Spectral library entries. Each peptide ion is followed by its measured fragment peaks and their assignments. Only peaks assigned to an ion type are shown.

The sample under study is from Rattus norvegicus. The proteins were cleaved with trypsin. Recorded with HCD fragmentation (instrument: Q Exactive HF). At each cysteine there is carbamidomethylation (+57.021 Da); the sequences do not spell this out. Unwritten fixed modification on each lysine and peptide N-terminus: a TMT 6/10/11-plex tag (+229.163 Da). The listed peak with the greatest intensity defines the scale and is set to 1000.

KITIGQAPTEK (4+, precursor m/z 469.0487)
703.42 129 (y4+)
606.37 172 (y3+)
585.89 242 (b7++)
550.37 577 (b6++)
505.32 155 (y2+)
486.34 199 (b5++)
401.28 118 (b3++)
376.28 1000 (y1+)
230.17 518 (intact tag)
101.07 131 (imm Q)
Posterior probability: 99%

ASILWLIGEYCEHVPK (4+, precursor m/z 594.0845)
913.57 76 (b6+)
800.49 232 (b5+)
730.88 96 (y10++)
674.33 173 (y9++)
614.41 407 (b4+)
501.33 124 (b3+)
473.33 1000 (y2+)
388.24 44 (b2+)
376.28 220 (y1+)
237.17 74 (y2++)
230.17 112 (intact tag)
159.09 330 (imm W)
136.08 293 (imm Y)
110.07 90 (imm H)
102.06 43 (imm E)
Posterior probability: 99%

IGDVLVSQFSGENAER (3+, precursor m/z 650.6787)
909.41 267 (y8+)
826.53 182 (b6+)
762.34 380 (y7+)
727.46 656 (b5+)
675.31 182 (y6+)
614.37 483 (b4+)
515.30 254 (b3+)
343.25 236 (b1+)
230.17 1000 (intact tag)
175.12 149 (y1+)
120.08 469 (imm F)
Posterior probability: 99%

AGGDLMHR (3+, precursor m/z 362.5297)
643.36 145 (b5+)
530.28 1000 (b4+)
443.22 464 (y3+)
415.25 197 (b3+)
358.23 85 (b2+)
312.18 486 (y2+)
301.21 78 (b1+)
269.11 56 (int MH)
230.17 528 (intact tag)
222.11 62 (y3++)
175.12 454 (y1+)
158.09 61 (y1-NH3+)
156.59 74 (y2++)
112.09 85 (imm R-NH3)
110.07 608 (imm H)
104.05 269 (imm M)
Posterior probability: 99%

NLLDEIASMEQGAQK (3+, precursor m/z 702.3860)
1085.61 162 (b8+)
1067.60 243 (b8-H2O+)
998.57 229 (b7+)
927.54 250 (b6+)
889.50 127 (y6+)
814.45 672 (b5+)
760.45 208 (y5+)
743.43 148 (y5-NH3+)
685.41 219 (b4+)
632.40 652 (y4+)
575.37 239 (y3+)
570.39 117 (b3+)
504.34 387 (y2+)
487.31 95 (y2-NH3+)
376.28 1000 (y1+)
261.09 74 (int ME)
230.17 281 (intact tag)
104.05 237 (imm M)
102.06 106 (imm E)
101.07 86 (imm Q)
Posterior probability: 99%

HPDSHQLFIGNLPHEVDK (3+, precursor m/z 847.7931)
1588.83 136 (b12+)
1237.68 164 (y9+)
1191.61 112 (b8+)
1088.08 144 (y17++)
1044.54 101 (b7+)
953.53 1000 (y6+)
856.48 161 (y5+)
842.13 208 (parent-NH3+++)
803.41 117 (b5+)
794.93 317 (b12++)
738.38 399 (b11++)
719.42 235 (y4+)
652.85 144 (b9++)
596.31 366 (b8++)
590.37 234 (y3+)
579.31 152 (b3+)
522.78 431 (b7++)
491.30 148 (y2+)
477.27 398 (y6++)
466.24 311 (b6++)
428.74 177 (y5++)
376.28 440 (y1+)
367.23 404 (b1+)
235.12 170 (int PH)
230.17 499 (intact tag)
110.07 122 (imm H)
Posterior probability: 99%